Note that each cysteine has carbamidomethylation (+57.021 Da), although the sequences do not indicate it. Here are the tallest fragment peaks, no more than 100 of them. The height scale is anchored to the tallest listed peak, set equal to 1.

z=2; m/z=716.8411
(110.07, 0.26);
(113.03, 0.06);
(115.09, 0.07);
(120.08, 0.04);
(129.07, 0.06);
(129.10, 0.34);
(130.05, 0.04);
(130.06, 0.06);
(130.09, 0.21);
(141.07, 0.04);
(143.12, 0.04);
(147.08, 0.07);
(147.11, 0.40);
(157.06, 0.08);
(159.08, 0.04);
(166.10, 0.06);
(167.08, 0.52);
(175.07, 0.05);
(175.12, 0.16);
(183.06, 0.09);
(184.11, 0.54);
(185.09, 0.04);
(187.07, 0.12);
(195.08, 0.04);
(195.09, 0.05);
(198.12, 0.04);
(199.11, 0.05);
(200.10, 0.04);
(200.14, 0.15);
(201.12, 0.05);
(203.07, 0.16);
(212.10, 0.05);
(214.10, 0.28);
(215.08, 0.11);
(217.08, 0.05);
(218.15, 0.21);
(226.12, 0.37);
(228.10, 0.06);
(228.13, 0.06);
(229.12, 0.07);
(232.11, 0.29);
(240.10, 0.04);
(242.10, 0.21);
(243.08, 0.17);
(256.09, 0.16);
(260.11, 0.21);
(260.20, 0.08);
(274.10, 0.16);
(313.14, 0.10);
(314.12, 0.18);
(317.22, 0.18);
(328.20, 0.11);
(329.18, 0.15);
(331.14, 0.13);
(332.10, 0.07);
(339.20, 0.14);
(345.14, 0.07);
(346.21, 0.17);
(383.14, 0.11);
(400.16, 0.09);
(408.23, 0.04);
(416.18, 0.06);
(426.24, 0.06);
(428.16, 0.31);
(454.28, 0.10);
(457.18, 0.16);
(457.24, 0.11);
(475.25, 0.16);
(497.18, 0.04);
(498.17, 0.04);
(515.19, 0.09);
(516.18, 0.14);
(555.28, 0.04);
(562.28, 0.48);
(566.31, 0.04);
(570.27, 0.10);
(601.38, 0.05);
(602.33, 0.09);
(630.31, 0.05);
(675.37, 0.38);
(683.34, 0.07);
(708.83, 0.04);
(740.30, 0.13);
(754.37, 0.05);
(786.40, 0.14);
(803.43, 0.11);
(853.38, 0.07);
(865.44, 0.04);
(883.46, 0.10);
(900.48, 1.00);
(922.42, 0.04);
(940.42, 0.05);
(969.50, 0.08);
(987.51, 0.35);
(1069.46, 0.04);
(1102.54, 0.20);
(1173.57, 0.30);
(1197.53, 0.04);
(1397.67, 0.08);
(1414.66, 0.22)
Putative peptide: QMADSPQLSEQAK (99%)
Precursor mass error: +0.9 ppm | Measured neutral mass: 1431.668 Da | Order not fixed by the main ion series: Q1-M2
Interpreted peaks: 129.10: y1-H2O, 130.09: y1-NH3, 147.11: y1, 159.08: int. AD-CO, 167.08: int. SP-H2O, 175.07: int. DS-CO, 185.09: int. SP, 187.07: int. AD, 198.12: int. PQ-CO, 200.10: int. QA, 200.14: y2-H2O, 201.12: y2-NH3, 203.07: int. DS, 217.08: int. SE, 218.15: y2, 226.12: int. PQ, 232.11: a2, 242.10: b2-H2O, 243.08: b2-NH3, 256.09: int. ADS-H2O, 260.11: b2, 274.10: int. ADS, 313.14: b3-H2O, 314.12: b3-NH3, 328.20: y3-H2O, 329.18: y3-NH3, 331.14: b3, 339.20: int. PQL, 345.14: int. SEQ, 346.21: y3, 416.18: int. SEQA, 426.24: int. SPQL, 428.16: b4-H2O, 457.24: y4-H2O, 475.25: y4, 515.19: b5-H2O, 516.18: b5-NH3, 555.28: int. PQLSE, 562.28: y5, 675.37: y6, 683.34: int. PQLSEQ, 740.30: b7-H2O, 786.40: y7-NH3, 803.43: y7, 853.38: b8-H2O, 883.46: y8-NH3, 900.48: y8, 940.42: b9-H2O, 969.50: y9-H2O, 987.51: y9, 1069.46: b10-H2O, 1102.54: y10, 1173.57: y11, 1197.53: b11-H2O

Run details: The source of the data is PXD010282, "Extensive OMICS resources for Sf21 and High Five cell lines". The study's record names Spodoptera frugiperda and Trichoplusia ni. Conditions of this sample: strain: Sf21; material: cells; extract: tryptic peptides, high pH reversed-phase prefractionated; method: MaxQuant Andromeda peak list, HCD FTMS. Digestion protease: trypsin. Note that fragments of known charge are reported as if singly charged.